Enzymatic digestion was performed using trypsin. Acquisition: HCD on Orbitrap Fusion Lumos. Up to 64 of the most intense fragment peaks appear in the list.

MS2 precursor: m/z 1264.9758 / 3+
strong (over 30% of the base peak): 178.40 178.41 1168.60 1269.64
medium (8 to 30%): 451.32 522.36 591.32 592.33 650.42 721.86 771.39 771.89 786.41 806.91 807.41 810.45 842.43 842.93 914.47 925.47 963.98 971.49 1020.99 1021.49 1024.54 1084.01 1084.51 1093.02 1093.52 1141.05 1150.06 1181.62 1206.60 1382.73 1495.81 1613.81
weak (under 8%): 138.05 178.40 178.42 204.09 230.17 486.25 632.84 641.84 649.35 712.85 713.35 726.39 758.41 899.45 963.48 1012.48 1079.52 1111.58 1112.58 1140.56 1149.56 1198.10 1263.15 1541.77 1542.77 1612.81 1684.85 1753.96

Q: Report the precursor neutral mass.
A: Mass (neutral) 3791.906 Da, computed as (m/z − 1.00728) × 3.

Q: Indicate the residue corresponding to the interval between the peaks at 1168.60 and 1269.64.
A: The separation is 101.04, consistent with threonine (T) at residue mass 101.05.

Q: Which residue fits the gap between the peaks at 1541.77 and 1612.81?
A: With a residue mass of 71.04, alanine (A) matches the gap of 71.04.

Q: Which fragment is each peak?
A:
451.32 → y1
486.25 → b7^2
522.36 → y2
591.32 → b9^2
592.33 → b3
632.84 → b10-H2O^2
641.84 → b10^2
649.35 → b4
650.42 → y3
712.85 → b11-H2O^2
713.35 → b11-H2O^2 isotope
721.86 → b11^2
758.41 → a5
771.39 → b12^2
771.89 → b12^2 isotope
786.41 → b5
806.91 → b13^2
807.41 → b13^2 isotope
810.45 → y4
842.43 → b14^2
842.93 → b14^2 isotope
899.45 → b15^2
914.47 → b6
925.47 → y5
963.48 → b16^2
963.98 → b16^2 isotope
971.49 → b7
1012.48 → b17-NH3^2
1020.99 → b17^2
1021.49 → b17^2 isotope
1024.54 → y6
1084.01 → b19-H2O^2
1084.51 → b19-NH3^2
1093.02 → b19^2
1093.52 → b19^2 isotope
1111.58 → y7
1112.58 → y7 isotope
1140.56 → b20-H2O^2
1141.05 → b20-NH3^2
1149.56 → b20^2
1168.60 → y8
1181.62 → b9
1269.64 → y9
1382.73 → y10
1495.81 → y11
1541.77 → b12
1542.77 → b12 isotope
1612.81 → b13
1613.81 → b13 isotope

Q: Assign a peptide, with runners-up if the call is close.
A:
1) [+304.2071]-GTEGHQGPLTC[+57.0215]VAANQDGSLILTGSVDC[+57.0215]QAK[+304.2071] - 99%

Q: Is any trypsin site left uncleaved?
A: The peptide contains none.

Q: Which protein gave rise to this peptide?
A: Angio-associated migratory cell protein (AAMP, Q13685), residues 255 to 285.

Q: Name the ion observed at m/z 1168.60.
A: Ion: y8. m/z: 1168.60. Corresponds to the last 8 residues (GSVDCQAK), charge 1+.

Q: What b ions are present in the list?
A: b3, b4, b5, b6, b7, b9, b10, b11, b12, b13, b14, b15, b16, b17, b19 and b20.